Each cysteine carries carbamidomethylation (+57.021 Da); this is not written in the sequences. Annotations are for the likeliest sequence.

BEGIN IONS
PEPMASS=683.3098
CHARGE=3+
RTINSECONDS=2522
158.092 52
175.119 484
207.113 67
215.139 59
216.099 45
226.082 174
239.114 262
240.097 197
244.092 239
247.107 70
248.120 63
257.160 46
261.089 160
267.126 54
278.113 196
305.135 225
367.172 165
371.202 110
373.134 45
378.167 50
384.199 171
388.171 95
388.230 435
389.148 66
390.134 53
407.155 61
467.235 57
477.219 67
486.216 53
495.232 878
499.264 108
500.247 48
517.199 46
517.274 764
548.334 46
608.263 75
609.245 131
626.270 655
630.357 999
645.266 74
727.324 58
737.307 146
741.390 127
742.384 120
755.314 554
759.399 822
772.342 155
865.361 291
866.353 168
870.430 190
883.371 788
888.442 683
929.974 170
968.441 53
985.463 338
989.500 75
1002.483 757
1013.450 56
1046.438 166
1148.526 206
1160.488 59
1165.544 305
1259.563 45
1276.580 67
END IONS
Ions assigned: 630.357 y5 | 495.232 b4 | 759.399 y6 | 883.371 b7 | 517.274 y4 | 1002.483 y8 | 888.442 y7 | 626.270 b5 | 755.314 b6 | 175.119 y1 | 388.230 y3 | 985.463 y8-NH3 | 1165.544 y9 | 865.361 b7-H2O | 239.114 b2 | 244.092 int(NE) | 1148.526 y9-NH3 | 278.113 int(YN) | 870.430 y7-H2O | 226.082 int(NE-H2O) | 866.353 b7-NH3 | 1046.438 b8 | 367.172 b3 | 261.089 int(ME) | 737.307 b6-H2O | 609.245 b5-NH3 | 741.390 y6-H2O | 371.202 y3-NH3 | 499.264 y4-H2O | 608.263 b5-H2O | 645.266 b10 2+ | 477.219 b4-H2O | 1276.580 y10-NH3 | 389.148 int(QME) | 248.120 b4 2+ | 407.155 int(YNE) | 1160.488 b9 | 727.324 a6 | 467.235 a4 | 486.216 int(NEEL) | 158.092 y1-NH3 | 500.247 y4-NH3 | 257.160 y2-NH3 | 373.134 int(NEE) | 216.099 int(NE-CO)
Assignment: HTQQMEQYNEELENVR, very strong
Modifications: none
Chemical formula: C84H130N26O32S
Calculated mass: 2046.9065 Da
Intensity explained: 87%
Bonds covered: 13 of 15
Neutral mass: 2046.908 Da
Residues the ladder does not order: H1-T2, N14-V15

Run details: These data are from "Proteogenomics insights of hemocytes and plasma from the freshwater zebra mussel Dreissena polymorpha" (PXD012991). This one is from Dreissena polymorpha. Digest: trypsin. Source instrument: Q Exactive.